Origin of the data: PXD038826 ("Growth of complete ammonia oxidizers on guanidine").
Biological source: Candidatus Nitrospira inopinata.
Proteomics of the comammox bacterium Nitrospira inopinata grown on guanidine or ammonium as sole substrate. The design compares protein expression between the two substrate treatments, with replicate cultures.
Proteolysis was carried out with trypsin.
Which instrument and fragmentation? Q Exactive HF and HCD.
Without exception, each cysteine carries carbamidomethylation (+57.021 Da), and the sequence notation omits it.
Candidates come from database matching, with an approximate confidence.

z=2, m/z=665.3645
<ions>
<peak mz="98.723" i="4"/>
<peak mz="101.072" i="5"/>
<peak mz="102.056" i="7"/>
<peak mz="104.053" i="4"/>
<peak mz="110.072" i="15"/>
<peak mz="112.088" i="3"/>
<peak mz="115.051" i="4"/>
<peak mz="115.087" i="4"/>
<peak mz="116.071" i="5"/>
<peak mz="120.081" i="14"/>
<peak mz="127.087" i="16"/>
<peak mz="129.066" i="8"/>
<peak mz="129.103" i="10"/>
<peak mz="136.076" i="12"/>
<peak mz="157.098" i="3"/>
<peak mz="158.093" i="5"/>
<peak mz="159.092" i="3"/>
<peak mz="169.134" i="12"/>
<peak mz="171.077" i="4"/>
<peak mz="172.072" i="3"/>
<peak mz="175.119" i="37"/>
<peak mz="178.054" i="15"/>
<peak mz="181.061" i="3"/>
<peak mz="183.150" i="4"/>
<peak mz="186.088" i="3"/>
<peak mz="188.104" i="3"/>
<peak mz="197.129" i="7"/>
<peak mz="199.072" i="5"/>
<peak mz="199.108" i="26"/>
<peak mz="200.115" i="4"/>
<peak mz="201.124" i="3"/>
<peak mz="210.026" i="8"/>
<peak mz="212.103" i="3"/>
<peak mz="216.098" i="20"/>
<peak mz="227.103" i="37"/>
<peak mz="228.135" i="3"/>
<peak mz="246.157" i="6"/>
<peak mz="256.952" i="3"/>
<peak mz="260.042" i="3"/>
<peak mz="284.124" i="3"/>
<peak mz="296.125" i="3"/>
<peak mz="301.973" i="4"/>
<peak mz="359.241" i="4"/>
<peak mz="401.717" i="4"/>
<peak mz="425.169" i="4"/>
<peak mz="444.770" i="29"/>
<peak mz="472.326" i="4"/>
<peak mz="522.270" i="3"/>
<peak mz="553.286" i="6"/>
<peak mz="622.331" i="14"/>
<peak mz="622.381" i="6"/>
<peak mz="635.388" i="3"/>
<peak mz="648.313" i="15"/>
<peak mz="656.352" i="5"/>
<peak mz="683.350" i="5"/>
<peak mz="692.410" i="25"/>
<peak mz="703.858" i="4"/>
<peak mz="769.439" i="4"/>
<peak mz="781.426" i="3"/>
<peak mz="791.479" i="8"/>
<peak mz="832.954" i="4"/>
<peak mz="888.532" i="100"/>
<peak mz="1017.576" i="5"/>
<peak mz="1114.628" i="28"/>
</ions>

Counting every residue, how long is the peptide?
12 residues.

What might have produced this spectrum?
TNPEPVGYILAR, 99%

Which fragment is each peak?
mz,ion
888.532,y8
175.119,y1
227.103,int(PE)
444.770,y8^2
1114.628,y10
199.108,int(PE-CO)
692.410,y6
216.098,b2
136.076,imm(Y)
169.134,int(PV-CO)
129.103,int(VG-CO)
791.479,y7
197.129,int(PV)
102.056,imm(E)
246.157,y2
1017.576,y9
158.093,y1-NH3
656.352,parent-H2O^2
199.072,b2-NH3
472.326,y4
425.169,b4-NH3
359.241,y3
212.103,int(NP)
157.098,int(VG)
635.388,y5
296.125,b3-NH3
188.104,a2
112.088,imm(R-NH3)

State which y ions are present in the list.
y1, y2, y3, y4, y5, y6, y7, y8, y9 and y10.

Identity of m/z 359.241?
For m/z 359.241, the assignment is y3: the last 3 residues (LAR), charge 1+.

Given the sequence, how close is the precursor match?
The deviation from the calculated m/z of 665.3617 is +4.2 ppm.